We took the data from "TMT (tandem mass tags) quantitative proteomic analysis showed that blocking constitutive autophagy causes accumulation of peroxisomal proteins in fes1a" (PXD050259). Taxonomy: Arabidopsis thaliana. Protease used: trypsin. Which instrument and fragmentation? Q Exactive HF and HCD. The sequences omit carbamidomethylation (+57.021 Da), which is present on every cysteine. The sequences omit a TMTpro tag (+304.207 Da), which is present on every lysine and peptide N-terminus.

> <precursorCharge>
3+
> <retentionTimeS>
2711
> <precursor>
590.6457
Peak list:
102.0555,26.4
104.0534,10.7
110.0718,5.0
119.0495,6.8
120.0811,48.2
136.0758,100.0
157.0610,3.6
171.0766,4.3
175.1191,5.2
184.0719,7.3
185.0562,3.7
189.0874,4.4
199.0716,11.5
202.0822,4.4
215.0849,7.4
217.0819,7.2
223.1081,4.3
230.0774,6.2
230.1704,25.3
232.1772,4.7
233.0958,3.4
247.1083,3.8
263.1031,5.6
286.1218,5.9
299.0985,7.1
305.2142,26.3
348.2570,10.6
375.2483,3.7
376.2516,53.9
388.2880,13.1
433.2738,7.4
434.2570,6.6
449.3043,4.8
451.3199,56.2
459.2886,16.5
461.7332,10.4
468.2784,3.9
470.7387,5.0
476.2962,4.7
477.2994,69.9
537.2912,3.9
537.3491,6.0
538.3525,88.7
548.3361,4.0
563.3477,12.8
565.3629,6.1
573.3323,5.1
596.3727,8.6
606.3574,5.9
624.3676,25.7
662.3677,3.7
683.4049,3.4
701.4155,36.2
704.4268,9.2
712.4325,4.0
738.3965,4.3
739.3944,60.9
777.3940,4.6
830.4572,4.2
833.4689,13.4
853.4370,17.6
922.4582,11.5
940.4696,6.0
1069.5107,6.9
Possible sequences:
1) ATFDNSEYSK - 0.99
Molecular formula: C66[13C]14H122N14[15N]4O26 | Calculated monoisotopic mass: 1768.9129 Da | Matched intensity: 76% | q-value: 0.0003
Ions assigned:
y1 +K	451.3199
y2 +S	538.3525
y3 +Y	701.4155
y4 +E	830.4572
b1 +A	376.2516
b2 +T	477.2994
b3 +F	624.3676
b4 +D	739.3944
b5 +N	853.4370
b6 +S	940.4696
b7 +E	1069.5107
y3-H2O	683.4049
b2-H2O	459.2886
b3-H2O	606.3574
b6-H2O	922.4582
a1	348.2570
a2	449.3043
a3	596.3727
NS-H2O internal	184.0719
SE-CO internal	189.0874
SE-H2O internal	199.0716
NS internal	202.0822
SE internal	217.0819
DN internal	230.0774
FD internal	263.1031
E immonium	102.0555
F immonium	120.0811
Y immonium	136.0758
whole tag	305.2142